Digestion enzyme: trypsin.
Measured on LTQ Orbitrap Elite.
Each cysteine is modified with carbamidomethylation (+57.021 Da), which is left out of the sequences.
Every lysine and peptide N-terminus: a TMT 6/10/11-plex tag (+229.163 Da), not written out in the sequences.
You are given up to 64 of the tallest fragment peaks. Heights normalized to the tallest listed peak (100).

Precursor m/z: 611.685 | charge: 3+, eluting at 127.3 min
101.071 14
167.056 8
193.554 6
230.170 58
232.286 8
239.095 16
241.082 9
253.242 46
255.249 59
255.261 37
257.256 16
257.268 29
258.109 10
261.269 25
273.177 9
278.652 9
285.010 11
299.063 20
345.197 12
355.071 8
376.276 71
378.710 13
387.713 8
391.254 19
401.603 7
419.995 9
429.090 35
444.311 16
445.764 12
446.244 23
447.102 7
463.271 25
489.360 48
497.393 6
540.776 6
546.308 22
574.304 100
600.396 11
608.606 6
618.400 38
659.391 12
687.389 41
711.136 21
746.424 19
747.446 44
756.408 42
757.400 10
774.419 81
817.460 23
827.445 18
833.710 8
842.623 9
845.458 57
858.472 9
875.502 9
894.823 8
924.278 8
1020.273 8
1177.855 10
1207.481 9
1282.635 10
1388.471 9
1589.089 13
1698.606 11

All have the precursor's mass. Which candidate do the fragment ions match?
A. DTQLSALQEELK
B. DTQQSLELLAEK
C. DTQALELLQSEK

A, which is DTQLSALQEELK. Compare the matched b and y ions: 11 for A, 4 for B and 4 for C.

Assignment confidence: 99%
What each peak is: imm(Q) 101.071; whole tag 230.170; internal-QE 258.109; b1 345.197; y1 376.276; b2 446.244; y10(3+) 463.271; y2 489.360; a3 546.308; b3 574.304; y3-H2O 600.396; y3 618.400; a4 659.391; b4 687.389; a5 746.424; y4 747.446; b5-H2O 756.408; b5-NH3 757.400; b5 774.419; a6 817.460; b6-H2O 827.445; b6 845.458; y5-NH3 858.472; y5 875.502